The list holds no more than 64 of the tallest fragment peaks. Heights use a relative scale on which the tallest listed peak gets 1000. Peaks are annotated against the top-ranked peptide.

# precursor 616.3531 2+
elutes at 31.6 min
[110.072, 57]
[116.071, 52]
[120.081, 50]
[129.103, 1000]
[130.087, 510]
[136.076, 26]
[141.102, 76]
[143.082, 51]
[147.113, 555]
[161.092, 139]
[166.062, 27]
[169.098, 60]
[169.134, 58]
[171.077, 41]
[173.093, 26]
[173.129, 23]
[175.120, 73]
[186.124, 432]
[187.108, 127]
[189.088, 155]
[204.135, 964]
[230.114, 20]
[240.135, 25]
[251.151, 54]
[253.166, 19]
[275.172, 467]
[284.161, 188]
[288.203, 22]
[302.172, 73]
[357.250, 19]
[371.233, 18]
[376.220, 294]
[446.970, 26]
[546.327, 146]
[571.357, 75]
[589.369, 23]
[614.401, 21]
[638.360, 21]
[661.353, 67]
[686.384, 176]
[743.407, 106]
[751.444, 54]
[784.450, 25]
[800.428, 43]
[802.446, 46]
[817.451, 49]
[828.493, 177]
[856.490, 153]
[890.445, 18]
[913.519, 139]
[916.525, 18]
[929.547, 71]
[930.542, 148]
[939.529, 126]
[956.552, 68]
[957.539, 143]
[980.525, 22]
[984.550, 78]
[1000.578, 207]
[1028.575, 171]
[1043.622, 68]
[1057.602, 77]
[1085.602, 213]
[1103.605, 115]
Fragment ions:
- y1 +K, 147.113
- y2 +G, 204.135
- y3 +A, 275.172
- y4 +T, 376.220
- y6 +GI, 546.327
- y7 +D, 661.353
- y8 +R, 817.451
- y9 +L, 930.542
- y10 +I, 1043.622
- b2 +TS, 189.088
- b3 +I, 302.172
- b5 +LR, 571.357
- b6 +D, 686.384
- b7 +G, 743.407
- b8 +I, 856.490
- b9 +T, 957.539
- b10 +A, 1028.575
- b11 +G, 1085.602
- y1-H2O, 129.103
- y1-NH3, 130.087
- y2-H2O, 186.124
- y2-NH3, 187.108
- y8-NH3, 800.428
- y9-NH3, 913.519
- b2-H2O, 171.077
- b3-H2O, 284.161
- b9-H2O, 939.529
- a2, 161.092
- a8, 828.493
- a9, 929.547
- a10, 1000.578
- a11, 1057.602
- internal TA, 173.093
- internal TAG, 230.114
Assignment: TSILRDGITAGK (confidence 0.99)
Molecular formula: C52H94N16O18
Measured neutral mass: 1230.692 Da
Order not fixed by the main ion series: T1-S2

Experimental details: In terms of species, the sample is from Homo sapiens. The digest was prepared with trypsin. Fragment ions were generated by HCD.